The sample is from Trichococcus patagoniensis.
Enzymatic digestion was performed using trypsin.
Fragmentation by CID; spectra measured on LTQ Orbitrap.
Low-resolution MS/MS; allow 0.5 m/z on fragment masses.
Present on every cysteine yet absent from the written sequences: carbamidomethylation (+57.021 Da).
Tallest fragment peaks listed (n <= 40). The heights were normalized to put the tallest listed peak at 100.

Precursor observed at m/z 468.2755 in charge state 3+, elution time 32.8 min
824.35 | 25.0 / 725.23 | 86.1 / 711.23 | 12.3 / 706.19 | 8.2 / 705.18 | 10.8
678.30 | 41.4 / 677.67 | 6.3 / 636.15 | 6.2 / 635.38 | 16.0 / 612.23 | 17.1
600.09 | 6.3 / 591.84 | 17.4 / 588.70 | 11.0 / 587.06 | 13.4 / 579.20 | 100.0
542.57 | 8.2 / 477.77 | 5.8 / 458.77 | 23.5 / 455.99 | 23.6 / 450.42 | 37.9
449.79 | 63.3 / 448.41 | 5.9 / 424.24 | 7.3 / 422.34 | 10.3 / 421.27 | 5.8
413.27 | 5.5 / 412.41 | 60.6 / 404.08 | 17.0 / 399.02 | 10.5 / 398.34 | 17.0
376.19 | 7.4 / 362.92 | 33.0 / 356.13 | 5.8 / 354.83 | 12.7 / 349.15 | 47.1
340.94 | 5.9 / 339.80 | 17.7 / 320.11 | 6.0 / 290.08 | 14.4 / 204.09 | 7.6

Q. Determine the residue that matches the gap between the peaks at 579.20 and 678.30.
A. Observed difference: 99.10. Matching residue: valine (V). Residue mass: 99.07.

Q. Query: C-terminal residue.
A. Lysine (K)

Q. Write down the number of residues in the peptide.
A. 12 residues.

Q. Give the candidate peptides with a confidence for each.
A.
  IIRDNIVIFDGK | firm, 99%

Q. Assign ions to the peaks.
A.
  204.09 y2
  290.08 y5^2+
  339.80 y6^2+
  362.92 b6^2+
  412.41 b7^2+
  542.57 b9^2+
  579.20 y5
  588.70 y10^2+
  612.23 b5
  678.30 y6
  725.23 b6
  824.35 b7

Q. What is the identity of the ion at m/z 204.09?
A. m/z 204.09 represents y2, namely the last 2 residues (GK), charge 1+.

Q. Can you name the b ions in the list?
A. b5, b6, b7 and b9.

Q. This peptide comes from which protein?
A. Translation initiation factor IF-2 (infB, A0A2T5IKA0), residues 760 to 771.

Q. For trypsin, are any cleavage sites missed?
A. Cleavage did not occur after R3; the total is 1.